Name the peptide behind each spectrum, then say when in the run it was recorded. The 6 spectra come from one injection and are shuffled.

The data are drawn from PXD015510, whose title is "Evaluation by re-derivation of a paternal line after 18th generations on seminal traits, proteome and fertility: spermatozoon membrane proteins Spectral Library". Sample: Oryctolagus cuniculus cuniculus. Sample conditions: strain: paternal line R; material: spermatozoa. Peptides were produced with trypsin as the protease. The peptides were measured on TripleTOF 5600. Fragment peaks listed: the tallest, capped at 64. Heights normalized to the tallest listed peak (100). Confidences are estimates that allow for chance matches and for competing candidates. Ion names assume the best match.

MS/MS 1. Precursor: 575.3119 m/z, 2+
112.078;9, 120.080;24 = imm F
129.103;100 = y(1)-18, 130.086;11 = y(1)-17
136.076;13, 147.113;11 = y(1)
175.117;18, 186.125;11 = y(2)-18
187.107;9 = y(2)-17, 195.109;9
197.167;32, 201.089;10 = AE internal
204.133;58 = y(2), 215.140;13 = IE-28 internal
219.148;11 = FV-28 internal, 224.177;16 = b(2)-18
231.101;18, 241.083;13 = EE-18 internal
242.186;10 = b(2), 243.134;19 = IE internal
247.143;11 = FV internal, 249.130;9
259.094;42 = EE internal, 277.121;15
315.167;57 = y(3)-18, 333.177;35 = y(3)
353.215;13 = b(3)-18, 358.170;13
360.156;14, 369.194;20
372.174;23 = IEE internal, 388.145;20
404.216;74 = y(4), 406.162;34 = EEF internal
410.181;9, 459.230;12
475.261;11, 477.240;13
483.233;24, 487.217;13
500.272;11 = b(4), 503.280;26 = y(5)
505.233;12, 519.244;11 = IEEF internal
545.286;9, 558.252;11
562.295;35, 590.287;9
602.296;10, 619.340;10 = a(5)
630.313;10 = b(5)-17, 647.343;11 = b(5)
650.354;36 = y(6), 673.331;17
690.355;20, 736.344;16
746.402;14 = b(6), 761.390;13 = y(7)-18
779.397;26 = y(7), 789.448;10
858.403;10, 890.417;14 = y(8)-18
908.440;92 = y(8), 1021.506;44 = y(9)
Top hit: KIEEFVAEGK
Est. probability: 0.99
RT: 20.5 min

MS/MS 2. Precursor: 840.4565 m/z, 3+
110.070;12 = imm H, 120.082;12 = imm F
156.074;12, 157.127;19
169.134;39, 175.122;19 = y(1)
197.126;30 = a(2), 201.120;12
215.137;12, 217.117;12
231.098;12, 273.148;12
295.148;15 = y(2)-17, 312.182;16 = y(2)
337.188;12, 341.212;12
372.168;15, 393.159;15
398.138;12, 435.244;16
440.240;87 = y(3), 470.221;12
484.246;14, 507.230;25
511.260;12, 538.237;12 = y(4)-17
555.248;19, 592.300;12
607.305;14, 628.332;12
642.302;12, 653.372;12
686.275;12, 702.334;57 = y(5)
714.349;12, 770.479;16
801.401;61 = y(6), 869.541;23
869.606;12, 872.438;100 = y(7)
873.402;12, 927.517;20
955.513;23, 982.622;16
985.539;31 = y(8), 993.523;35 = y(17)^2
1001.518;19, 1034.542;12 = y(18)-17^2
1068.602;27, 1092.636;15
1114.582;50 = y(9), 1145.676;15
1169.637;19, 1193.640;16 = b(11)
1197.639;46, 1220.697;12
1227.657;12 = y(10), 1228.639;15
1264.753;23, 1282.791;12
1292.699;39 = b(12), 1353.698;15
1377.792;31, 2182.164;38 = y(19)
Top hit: [Gln->pyro-Glu]-QLIPVSSLRDTVLELAVFDQHR
Est. probability: 0.99
RT: 62.5 min

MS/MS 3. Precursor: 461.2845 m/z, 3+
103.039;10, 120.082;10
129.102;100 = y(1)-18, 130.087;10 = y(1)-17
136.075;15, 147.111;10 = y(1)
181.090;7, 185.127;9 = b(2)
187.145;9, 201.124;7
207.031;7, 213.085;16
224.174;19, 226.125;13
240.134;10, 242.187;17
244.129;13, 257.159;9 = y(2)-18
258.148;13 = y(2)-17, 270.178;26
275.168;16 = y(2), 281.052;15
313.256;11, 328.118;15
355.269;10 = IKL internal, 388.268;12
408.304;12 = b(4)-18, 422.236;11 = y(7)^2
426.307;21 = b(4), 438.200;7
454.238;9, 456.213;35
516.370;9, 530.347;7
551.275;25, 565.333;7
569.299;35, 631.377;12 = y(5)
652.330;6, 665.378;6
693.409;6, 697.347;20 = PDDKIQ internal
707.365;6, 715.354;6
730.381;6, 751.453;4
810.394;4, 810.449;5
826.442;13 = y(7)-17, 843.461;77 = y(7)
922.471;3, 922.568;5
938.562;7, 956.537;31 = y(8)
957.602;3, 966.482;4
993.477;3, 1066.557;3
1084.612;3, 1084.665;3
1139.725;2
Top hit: LAIKLPDDKIQK
Est. probability: 0.99
RT: 27.0 min

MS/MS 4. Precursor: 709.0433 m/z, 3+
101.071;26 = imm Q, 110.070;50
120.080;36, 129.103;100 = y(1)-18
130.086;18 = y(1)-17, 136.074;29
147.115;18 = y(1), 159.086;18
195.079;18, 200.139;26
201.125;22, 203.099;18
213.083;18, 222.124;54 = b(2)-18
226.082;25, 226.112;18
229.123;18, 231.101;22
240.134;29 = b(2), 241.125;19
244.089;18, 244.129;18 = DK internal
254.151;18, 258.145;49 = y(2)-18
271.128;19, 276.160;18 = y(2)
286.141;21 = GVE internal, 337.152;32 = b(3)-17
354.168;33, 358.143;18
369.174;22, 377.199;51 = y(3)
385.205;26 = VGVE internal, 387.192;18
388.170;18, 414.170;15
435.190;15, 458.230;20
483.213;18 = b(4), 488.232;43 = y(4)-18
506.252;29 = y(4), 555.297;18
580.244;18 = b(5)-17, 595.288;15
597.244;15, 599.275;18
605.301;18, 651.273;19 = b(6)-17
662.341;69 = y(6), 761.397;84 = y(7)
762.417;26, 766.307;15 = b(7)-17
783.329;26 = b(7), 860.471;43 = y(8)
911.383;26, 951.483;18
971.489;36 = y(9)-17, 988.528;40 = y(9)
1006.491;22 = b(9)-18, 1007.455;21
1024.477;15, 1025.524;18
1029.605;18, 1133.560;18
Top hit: [Gln->pyro-Glu]-QKNENADKLIQVVGVETEK
Est. probability: 0.99
RT: 34.6 min

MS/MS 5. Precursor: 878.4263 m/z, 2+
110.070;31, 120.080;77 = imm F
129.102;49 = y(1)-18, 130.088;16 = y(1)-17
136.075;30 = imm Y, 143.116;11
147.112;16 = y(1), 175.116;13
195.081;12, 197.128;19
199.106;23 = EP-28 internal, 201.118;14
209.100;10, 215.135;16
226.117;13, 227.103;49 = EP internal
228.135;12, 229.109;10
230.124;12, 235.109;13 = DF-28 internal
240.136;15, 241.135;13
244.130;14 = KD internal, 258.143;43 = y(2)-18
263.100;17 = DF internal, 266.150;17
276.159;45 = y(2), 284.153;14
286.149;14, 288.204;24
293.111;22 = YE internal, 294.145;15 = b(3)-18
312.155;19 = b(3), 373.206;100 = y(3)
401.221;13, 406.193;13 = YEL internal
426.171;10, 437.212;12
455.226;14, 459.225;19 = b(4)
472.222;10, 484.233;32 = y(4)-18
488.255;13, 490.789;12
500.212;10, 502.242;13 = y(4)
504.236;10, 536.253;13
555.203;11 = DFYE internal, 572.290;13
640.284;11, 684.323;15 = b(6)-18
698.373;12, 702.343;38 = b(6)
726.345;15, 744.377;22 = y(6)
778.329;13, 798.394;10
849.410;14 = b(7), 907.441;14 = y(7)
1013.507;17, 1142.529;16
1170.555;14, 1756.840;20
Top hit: [Gln->pyro-Glu]-QTVFKDFYELEPEK
Est. probability: 0.99
RT: 45.5 min

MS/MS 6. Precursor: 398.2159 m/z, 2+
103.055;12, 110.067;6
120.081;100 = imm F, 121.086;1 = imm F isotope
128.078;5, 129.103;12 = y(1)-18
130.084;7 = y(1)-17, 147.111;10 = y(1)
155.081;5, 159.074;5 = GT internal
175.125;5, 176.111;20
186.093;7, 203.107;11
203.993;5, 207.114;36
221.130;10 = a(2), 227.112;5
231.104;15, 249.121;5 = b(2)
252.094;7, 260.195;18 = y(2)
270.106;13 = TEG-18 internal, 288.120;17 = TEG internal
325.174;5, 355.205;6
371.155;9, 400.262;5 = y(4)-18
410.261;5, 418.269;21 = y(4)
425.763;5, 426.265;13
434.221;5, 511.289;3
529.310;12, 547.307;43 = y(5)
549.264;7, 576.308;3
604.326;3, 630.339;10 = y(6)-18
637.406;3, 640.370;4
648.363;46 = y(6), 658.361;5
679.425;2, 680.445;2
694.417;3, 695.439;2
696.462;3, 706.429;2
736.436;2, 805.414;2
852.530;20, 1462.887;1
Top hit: FTEGTLK
Est. probability: 0.99
RT: 15.9 min